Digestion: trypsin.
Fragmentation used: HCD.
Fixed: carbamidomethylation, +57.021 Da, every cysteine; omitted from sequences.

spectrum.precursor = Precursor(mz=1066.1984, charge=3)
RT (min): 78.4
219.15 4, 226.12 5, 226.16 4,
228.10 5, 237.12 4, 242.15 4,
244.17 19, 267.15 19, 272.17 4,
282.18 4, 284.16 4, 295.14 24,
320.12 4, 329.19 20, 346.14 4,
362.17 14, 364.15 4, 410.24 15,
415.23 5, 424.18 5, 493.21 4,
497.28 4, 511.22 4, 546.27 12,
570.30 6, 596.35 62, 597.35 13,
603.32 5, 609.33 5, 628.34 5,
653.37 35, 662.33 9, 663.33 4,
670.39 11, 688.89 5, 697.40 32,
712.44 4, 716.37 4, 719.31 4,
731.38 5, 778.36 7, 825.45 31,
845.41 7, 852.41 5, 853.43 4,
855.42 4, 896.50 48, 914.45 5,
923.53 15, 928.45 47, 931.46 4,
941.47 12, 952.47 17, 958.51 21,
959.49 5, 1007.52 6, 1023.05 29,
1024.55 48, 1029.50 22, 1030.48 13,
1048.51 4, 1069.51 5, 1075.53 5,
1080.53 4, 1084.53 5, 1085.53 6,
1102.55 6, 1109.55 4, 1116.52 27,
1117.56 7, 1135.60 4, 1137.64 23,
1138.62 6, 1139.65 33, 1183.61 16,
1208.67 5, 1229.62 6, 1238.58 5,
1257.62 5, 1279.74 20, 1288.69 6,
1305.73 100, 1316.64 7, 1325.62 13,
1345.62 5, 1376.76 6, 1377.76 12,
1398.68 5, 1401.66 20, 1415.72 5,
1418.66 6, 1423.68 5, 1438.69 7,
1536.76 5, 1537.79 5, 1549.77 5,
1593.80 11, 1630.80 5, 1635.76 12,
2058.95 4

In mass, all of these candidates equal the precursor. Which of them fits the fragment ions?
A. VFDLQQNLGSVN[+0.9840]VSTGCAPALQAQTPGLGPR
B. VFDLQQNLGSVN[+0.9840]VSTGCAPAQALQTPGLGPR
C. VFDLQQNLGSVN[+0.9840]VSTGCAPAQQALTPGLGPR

Selected: A, VFDLQQNLGSVN[+0.9840]VSTGCAPALQAQTPGLGPR.

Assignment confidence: 90%
Peak identities: 1305.73 y13 | 596.35 y6 | 1024.55 y10 | 896.50 y9 | 653.37 y13(2+) | 697.40 y7 | 825.45 y8 | 1137.64 y11 | 958.51 b8 | 329.19 y3 | 1183.61 b11-H2O | 410.24 internal PALQ | 362.17 b3 | 941.47 b8-NH3 | 1593.80 y16 | 845.41 b7 | 1316.64 b12 | 1288.69 y13-NH3 | 1085.53 b10-NH3 | 1102.55 b10 | 1376.76 y14 | 1007.52 y10-NH3 | 603.32 b5 | 688.89 y14(2+) | 731.38 b6 | 1398.68 b13-NH3 | 1208.67 y12 | 1084.53 b10-H2O | 1415.72 b13 | 609.33 internal PALQAQ | 282.18 internal PAL | 242.15 internal LQ | 219.15 a2 | 272.17 y2